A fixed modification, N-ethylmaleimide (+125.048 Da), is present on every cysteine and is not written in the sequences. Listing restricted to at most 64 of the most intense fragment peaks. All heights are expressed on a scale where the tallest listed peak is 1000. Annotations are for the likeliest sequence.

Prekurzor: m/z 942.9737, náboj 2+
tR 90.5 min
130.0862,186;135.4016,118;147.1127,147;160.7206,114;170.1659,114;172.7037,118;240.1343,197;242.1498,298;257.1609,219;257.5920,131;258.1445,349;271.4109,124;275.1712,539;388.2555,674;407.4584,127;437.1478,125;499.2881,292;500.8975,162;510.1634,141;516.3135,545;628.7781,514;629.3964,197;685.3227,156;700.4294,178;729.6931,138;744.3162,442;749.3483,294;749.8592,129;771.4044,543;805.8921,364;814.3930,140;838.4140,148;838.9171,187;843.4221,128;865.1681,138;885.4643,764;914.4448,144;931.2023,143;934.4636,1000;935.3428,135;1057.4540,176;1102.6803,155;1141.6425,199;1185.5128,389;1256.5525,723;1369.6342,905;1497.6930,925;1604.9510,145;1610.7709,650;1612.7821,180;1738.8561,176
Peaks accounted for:
mz,ion
934.46,parent-NH3²⁺
1497.69,b13
1369.63,b12
885.46,y15²⁺
1256.55,b11
388.26,y3
1610.77,b14
516.31,y4
771.40,y13²⁺
275.17,y2
628.78,b11²⁺
744.32,b6
1185.51,b10
805.89,b14²⁺
258.14,y2-NH3
242.15,int(LQ)
749.35,b13²⁺
499.29,y4-NH3
257.16,y2-H2O
1141.64,y10
629.40,y5
130.09,y1-NH3
700.43,y6
1057.45,b9
685.32,b12²⁺
147.11,y1
Proposed peptide: DLDREDAQNQALQLQK
Confidence in the match: 99%
Next best: nothing close
Modified residues: none
Chemical formula: C77H129N25O30
Calculated monoisotopic mass: 1883.9337 Da
Backbone bonds with an ion: 10 of 15
Species: Drosophila melanogaster
Residues the ladder does not order: L2-D3, R4-D6, A7-N9

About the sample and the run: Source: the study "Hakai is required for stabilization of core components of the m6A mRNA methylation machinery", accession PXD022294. The biological source of the sample is Drosophila melanogaster. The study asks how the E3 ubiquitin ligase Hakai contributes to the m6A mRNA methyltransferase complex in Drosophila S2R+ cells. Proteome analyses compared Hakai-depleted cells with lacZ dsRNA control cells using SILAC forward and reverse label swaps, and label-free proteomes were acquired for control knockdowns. Sample details: strain: S2R+; material: cells; genotype: control knockdown (lacZ dsRNA). Digestion was done with trypsin. Fragmentation: HCD; instrument: Q Exactive Plus.